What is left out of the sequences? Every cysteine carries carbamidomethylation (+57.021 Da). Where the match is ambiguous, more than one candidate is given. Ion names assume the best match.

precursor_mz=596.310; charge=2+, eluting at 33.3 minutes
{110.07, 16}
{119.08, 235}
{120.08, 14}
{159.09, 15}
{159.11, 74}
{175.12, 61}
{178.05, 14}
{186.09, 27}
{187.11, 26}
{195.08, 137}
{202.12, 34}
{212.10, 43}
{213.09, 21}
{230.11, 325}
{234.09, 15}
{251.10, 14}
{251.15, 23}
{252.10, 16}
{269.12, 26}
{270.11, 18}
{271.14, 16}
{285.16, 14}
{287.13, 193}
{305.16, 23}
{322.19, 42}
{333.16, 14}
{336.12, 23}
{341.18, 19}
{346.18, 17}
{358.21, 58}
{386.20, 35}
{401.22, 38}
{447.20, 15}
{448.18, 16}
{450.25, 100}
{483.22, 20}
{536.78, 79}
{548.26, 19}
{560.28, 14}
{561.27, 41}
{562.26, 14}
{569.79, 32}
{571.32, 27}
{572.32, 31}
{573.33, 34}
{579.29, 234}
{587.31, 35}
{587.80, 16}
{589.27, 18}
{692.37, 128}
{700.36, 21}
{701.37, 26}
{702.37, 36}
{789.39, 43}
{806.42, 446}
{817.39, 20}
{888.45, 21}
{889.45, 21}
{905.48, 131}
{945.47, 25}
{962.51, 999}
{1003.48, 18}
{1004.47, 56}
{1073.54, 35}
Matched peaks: y1 +R = 175.12; y2 +F = 322.19; y3 +Q = 450.25; y4 +E = 579.29; y5 +I = 692.37; y6 +N = 806.42; y7 +V = 905.48; y8 +G = 962.51; b2 +TQ = 230.11; b3 +G = 287.13; b4 +V = 386.20; y2-NH3 = 305.16; y4-NH3 = 562.26; y6-NH3 = 789.39; y7-NH3 = 888.45; y8-NH3 = 945.47; y9-NH3 = 1073.54; y9-H2O 2+ = 536.78; b2-H2O = 212.10; b2-NH3 = 213.09; b3-H2O = 269.12; b3-NH3 = 270.11; b5-NH3 = 483.22; a2 = 202.12; a4 = 358.21; precursor-H2O 2+ = 587.31; precursor-NH3 2+ = 587.80; internal QG = 186.09; internal GVN = 271.14; internal QGV = 285.16; imm(F) = 120.08; y7-NH3 13C = 889.45
Peptide candidates: {"TQGVNIEQFR": 0.99}
PTMs: none
Formula: C51H82N16O17
Explained intensity: 75%
Measured neutral mass: 1190.605 Da
Order not fixed by the main ion series: T1-Q2

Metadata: Conditions of this sample: run type: standard. Precursors were fragmented using HCD. The peptides are synthetic standards.